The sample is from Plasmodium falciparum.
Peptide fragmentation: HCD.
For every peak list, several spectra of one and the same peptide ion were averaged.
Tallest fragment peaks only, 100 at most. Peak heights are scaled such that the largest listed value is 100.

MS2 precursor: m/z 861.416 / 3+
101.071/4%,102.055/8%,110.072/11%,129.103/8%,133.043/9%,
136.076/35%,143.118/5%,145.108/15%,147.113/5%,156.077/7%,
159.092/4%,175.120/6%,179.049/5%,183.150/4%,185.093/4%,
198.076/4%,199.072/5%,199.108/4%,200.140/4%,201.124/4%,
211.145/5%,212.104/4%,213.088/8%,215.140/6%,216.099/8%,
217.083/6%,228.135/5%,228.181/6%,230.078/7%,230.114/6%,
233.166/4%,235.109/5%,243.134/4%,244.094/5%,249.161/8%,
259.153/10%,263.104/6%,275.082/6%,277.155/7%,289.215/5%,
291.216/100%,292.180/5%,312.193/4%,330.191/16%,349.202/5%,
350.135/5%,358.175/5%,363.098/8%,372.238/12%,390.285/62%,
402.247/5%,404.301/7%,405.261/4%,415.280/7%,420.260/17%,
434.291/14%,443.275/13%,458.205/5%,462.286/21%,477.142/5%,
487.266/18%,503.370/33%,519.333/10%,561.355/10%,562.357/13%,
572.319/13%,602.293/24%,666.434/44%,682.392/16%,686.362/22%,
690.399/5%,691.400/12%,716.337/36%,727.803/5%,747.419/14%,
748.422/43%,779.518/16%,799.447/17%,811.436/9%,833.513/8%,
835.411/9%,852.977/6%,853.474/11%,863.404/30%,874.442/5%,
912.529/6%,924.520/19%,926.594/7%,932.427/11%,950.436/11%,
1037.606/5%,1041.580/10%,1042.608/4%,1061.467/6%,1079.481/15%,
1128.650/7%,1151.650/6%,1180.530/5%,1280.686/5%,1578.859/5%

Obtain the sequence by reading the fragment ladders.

The precursor, m/z 861.416 with charge state 3+, has neutral mass 2581.226 Da.

Start at 19.018 (water plus a proton) and follow the y series from the C-terminus:
y1 291.216: +272.198 = K(+144.10)
y2 390.285: +99.069 = V
y3 503.370: +113.085 = L/I
y4 666.434: +163.064 = Y
y5 779.518: +113.084 = L/I
y6 926.594: +147.076 = F
y8 1128.650: +202.056 = maybe D + S; order not shown
Difference between MH+ and the last y ion: 1453.58 = a gap that this step does not resolve

b series | from N-terminus | start H+ (1.007):
b1 259.153: +258.146 = N with the terminal +144.10
b2 372.238: +113.085 = L/I
b3 487.266: +115.028 = D
b4 602.293: +115.027 = D
b5 716.337: +114.044 = N
b6 863.404: +147.067 = F
b7 950.436: +87.032 = S
b8 1079.481: +129.045 = E
b9 1180.530: +101.049 = T

Across the two ladders, b 1180.530 to the complement of y 1128.650: 274.06 = a gap that this step does not resolve

These steps get as far as (itraq4)-NLDDNFSET<gap 274.06><gap 202.056>FLYLVK(itraq4), leaving the gaps open. Any L could be I.

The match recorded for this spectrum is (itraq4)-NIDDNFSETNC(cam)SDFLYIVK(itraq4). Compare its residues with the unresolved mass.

The gap of 274.06 is NC(cam), calculated 274.074.
The gap of 202.056 is SD, calculated 202.059.
Total: 2581.225 Da calculated, 2581.226 Da from the precursor.

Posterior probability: 99%
Peak labels:
y1	291.216
y2	390.285
y4	666.434
b5	716.337
Imm-Y	136.076
y3	503.370
b6	863.404
b4	602.293
b3	487.266
y5	779.518
whole tag	145.108
b8	1079.481
b2	372.238
b7	950.436
b7-H2O	932.427
b1	259.153
Imm-C(cam)	133.043
a6	835.411
internal C(cam)SD	363.098
internal LY-CO	249.161
internal TN	216.099
Imm-E	102.055
internal DN	230.078
internal LY	277.155
y6	926.594
y8	1128.650
b8-H2O	1061.467
internal SE	217.083
internal DF	263.104
internal NC(cam)	275.082
internal SDF	350.135
internal FS	235.109
internal NC(cam)SD	477.142
b9	1180.530
internal SE-H2O	199.072